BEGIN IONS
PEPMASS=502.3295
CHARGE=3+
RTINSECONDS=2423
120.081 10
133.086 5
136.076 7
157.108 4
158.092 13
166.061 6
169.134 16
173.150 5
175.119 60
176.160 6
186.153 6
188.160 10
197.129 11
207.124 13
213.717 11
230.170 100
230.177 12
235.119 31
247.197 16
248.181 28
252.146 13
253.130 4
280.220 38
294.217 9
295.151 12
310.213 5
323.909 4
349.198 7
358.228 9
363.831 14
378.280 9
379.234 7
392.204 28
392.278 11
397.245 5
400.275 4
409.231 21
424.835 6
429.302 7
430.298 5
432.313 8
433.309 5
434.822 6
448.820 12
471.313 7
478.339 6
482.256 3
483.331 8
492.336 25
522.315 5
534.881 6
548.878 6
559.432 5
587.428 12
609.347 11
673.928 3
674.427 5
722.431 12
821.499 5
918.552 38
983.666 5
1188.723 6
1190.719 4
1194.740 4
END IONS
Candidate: [+229.1629]-K[+229.1629]PVLSLPHR (almost certain, 99%)
Elemental formula: C64[13C]8H123N17[15N]2O15 | Mass error: +0.8 ppm | Share of listed intensity explained: 52% | Backbone bonds with an ion: 7 of 8 | Taxon: Mus musculus | Neutral mass: 1503.967 Da
Assigned peaks: y1-H2O (157.108), y1-NH3 (158.092), y1 (175.119), tag ion (230.170), b1++ (294.217), y2-NH3 (295.151), int(PVL) (310.213), y3-NH3 (392.204), b3++ (392.278), int(PVLS) (397.245), y3 (409.231), b4++ (448.820), b5-H2O++ (483.331), b5++ (492.336), y4 (522.315), b6++ (548.878), a1 (559.432), b1 (587.428), y5 (609.347), y6 (722.431), y7 (821.499), y8 (918.552), b5 (983.666)

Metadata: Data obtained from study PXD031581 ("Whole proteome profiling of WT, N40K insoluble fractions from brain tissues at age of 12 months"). The material is from Mus musculus. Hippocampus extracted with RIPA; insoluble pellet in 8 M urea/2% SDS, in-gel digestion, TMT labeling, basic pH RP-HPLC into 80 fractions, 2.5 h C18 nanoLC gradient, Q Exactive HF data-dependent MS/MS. Enzyme: trypsin. MS2 spectra: HCD, acquired on Q Exactive HF.